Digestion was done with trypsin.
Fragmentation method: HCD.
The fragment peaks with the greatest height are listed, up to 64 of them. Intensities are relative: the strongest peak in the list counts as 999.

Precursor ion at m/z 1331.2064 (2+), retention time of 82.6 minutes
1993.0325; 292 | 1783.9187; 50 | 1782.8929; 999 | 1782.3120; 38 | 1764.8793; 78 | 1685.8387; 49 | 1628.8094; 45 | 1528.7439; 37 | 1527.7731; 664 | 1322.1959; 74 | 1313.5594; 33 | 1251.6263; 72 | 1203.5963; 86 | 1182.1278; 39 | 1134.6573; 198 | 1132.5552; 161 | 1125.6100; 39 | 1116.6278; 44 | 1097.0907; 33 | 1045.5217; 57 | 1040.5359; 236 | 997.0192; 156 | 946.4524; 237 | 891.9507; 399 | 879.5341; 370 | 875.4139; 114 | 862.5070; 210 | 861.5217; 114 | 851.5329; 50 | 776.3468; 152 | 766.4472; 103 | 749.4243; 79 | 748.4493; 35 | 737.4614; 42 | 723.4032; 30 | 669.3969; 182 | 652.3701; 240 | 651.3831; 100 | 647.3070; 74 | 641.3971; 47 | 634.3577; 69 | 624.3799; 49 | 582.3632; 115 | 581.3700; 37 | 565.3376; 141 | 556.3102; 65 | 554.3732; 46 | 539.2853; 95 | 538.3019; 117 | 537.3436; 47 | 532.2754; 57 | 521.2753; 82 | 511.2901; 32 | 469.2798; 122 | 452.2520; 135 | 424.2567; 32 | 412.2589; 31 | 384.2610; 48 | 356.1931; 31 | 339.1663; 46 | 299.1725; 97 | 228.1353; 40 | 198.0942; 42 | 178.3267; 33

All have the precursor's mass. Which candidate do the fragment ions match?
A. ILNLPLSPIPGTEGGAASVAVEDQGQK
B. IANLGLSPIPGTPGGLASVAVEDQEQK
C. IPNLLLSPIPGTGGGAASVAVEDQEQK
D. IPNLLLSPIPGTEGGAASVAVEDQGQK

B fits best. The matched b and y ions number 0 for A, 25 for B, 8 for C and 0 for D.

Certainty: 0.99
Fragment annotation:
  228.14 internal NL
  299.17 b3
  356.19 internal ANLG
  384.26 a4
  412.26 b4
  452.25 b5-NH3
  469.28 b5
  532.28 y4
  565.34 b6-NH3
  582.36 b6
  641.40 a7
  647.31 y5
  651.38 b7-H2O
  652.37 b7-NH3
  669.40 b7
  749.42 b8-NH3
  766.45 b8
  776.35 y6
  861.52 b9-H2O
  862.51 b9-NH3
  875.41 y7
  879.53 b9
  891.95 y18(2+)
  946.45 y8
  997.02 y20(2+)
  1040.54 y21(2+)
  1045.52 y9
  1132.56 y10
  1134.66 b12
  1182.13 y24(2+)
  1203.60 y11
  1527.77 y15
  1628.81 y16
  1685.84 y17
  1764.88 y18-H2O
  1782.89 y18
  1993.03 y20